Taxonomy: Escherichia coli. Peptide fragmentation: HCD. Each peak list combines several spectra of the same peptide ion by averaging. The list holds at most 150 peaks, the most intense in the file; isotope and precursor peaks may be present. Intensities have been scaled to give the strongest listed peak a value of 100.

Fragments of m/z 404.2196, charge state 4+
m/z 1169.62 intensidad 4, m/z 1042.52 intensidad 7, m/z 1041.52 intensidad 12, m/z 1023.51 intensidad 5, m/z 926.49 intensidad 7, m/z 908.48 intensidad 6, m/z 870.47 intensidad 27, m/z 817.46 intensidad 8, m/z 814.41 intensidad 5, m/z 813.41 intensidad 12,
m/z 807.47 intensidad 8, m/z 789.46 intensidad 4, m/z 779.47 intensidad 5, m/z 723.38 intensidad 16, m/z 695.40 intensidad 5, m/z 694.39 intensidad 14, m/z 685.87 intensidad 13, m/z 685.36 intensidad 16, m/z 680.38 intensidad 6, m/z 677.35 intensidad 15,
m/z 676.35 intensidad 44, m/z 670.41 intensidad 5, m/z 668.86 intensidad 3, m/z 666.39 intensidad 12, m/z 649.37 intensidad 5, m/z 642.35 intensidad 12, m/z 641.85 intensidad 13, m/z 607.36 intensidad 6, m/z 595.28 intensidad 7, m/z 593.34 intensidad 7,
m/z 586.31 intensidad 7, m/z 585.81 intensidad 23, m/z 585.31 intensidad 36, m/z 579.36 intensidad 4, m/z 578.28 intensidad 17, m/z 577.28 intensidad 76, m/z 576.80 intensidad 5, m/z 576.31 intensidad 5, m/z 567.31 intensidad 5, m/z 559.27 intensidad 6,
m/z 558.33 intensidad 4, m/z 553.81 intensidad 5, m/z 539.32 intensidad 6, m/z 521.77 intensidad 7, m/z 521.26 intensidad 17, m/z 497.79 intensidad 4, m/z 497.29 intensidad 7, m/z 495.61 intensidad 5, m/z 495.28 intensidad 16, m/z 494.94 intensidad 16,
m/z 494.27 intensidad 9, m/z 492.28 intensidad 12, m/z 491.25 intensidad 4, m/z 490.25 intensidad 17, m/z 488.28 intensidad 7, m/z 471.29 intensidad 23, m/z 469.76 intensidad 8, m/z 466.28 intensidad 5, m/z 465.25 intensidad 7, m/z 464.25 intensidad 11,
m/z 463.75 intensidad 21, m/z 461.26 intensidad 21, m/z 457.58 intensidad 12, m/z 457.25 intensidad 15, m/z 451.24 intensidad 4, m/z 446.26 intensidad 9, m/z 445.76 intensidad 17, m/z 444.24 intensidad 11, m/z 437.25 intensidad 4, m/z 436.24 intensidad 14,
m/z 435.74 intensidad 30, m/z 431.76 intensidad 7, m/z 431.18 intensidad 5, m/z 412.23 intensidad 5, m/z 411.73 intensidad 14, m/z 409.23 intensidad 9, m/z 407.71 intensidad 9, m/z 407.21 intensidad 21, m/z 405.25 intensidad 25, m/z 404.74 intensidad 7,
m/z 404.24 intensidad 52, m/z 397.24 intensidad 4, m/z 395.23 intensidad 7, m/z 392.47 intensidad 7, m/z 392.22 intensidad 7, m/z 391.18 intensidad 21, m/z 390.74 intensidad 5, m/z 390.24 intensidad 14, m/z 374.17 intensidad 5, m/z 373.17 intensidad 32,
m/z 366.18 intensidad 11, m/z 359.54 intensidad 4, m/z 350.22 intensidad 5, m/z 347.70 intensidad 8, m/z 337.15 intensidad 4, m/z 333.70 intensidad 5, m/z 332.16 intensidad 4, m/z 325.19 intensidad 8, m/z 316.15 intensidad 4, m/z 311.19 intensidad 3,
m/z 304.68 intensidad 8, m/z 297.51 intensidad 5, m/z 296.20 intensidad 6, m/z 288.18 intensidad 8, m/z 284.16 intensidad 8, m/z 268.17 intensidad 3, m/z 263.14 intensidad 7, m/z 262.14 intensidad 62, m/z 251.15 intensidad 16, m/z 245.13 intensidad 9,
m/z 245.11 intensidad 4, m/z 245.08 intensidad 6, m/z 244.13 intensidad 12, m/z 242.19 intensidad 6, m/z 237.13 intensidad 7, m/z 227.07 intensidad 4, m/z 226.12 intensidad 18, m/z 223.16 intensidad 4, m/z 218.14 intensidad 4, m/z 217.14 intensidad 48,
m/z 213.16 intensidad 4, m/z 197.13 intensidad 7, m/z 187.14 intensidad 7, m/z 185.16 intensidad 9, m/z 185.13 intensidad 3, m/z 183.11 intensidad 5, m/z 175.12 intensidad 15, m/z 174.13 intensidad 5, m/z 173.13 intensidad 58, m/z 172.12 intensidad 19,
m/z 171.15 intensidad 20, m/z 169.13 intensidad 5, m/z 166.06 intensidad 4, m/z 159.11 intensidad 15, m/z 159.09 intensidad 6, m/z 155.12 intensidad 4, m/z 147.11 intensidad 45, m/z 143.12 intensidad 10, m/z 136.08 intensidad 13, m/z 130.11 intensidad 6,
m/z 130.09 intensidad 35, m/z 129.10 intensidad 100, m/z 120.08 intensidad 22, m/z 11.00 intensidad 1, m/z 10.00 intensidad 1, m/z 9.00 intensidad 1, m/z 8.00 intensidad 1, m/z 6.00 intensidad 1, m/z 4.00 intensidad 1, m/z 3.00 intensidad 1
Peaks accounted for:
147.11 → y(1) +K
262.14 → y(2) +D
391.18 → y(3) +E
490.25 → y(4) +V
577.28 → y(5) +S
676.35 → y(6) +V
813.41 → y(7) +H
407.21 → y(7)^2
926.49 → y(8) +L
463.75 → y(8)^2
1041.52 → y(9) +D
521.26 → y(9)^2
1169.62 → y(10) +K
585.31 → y(10)^2
641.85 → y(11)^2 +I
457.25 → y(12)^3 +S
494.94 → y(13)^3 +L
332.16 → b(3) +MLS
469.76 → b(8)^2
129.10 → y(1)-18
130.09 → y(1)-17
244.13 → y(2)-18
245.11 → y(2)-17
373.17 → y(3)-18
559.27 → y(5)-18
908.48 → y(8)-18
1023.51 → y(9)-18
576.31 → y(10)-18^2
392.22 → b(7)-18^2
553.81 → b(10)-18^2
217.14 → a(2)
223.16 → internal LH-28
227.07 → internal ED-18
237.13 → internal HV
242.19 → internal IK
245.08 → internal ED
251.15 → internal LH
316.15 → internal SVE
350.22 → internal LHV
366.18 → internal DLH
431.18 → internal SVED
437.25 → internal LHVS
444.24 → internal SIKD
465.25 → internal DLHV
494.27 → internal KDLH
130.11 → y(1)-18 iso1
218.14 → a(2) iso1
263.14 → y(2) iso1
374.17 → y(3)-18 iso1
407.71 → y(7)^2 iso1
457.58 → y(12)^3 iso1
464.25 → y(8)^2 iso1
491.25 → y(4) iso1
495.28 → y(13)^3 iso1
495.61 → y(13)^3 iso2
521.77 → y(9)^2 iso1
576.80 → y(10)-18^2 iso1
578.28 → y(5) iso1
585.81 → y(10)^2 iso1
586.31 → y(10)^2 iso2
642.35 → y(11)^2 iso1
677.35 → y(6) iso1
814.41 → y(7) iso1
1042.52 → y(9) iso1
Proposed peptide: MLSIKDLHVSVEDK (confidence 0.99)
PTMs: none
Chemical formula: C70H120N18O23S
Calculated monoisotopic mass: 1612.8494 Da
Intensity explained: 55%
Backbone bonds with an ion: 13 of 13
Protein: Probable ATP-dependent transporter SufC (sufC, P77499)
Position in protein: 1-14